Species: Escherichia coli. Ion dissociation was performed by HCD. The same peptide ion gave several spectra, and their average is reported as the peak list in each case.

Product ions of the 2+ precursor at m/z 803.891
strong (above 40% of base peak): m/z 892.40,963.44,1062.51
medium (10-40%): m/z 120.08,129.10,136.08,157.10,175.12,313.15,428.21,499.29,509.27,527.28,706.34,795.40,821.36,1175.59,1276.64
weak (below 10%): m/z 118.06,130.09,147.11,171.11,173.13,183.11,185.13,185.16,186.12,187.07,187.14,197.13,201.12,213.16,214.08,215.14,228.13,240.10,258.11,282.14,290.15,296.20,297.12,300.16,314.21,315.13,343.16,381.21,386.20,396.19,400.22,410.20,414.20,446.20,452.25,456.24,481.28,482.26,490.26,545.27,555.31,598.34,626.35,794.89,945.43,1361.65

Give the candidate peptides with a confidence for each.
VGACTLVAADSETVDR
Reliability: secure
Runners-up: -

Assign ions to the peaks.
175.12 [y1 +R], 290.15 [y2 +D], 490.26 [y4 +TV], 706.34 [y6 +SE], 821.36 [y7 +D], 892.40 [y8 +A], 963.44 [y9 +A], 1062.51 [y10 +V], 1175.59 [y11 +L], 1276.64 [y12 +T], 157.10 [b2 +VG], 228.13 [b3 +A], 945.43 [y9-H2O], 129.10 [a2], 794.89 [parent-H2O 2+], 171.11 [internal VA], 173.13 [internal TV-CO], 183.11 [internal TV-H2O], 185.16 [internal LV-CO], 187.07 [internal AD], 187.14 [internal TL-CO], 197.13 [internal TL-H2O], 201.12 [internal TV], 213.16 [internal LV], 215.14 [internal TL], 258.11 [internal AAD], 296.20 [internal TLV-H2O], 314.21 [internal TLV]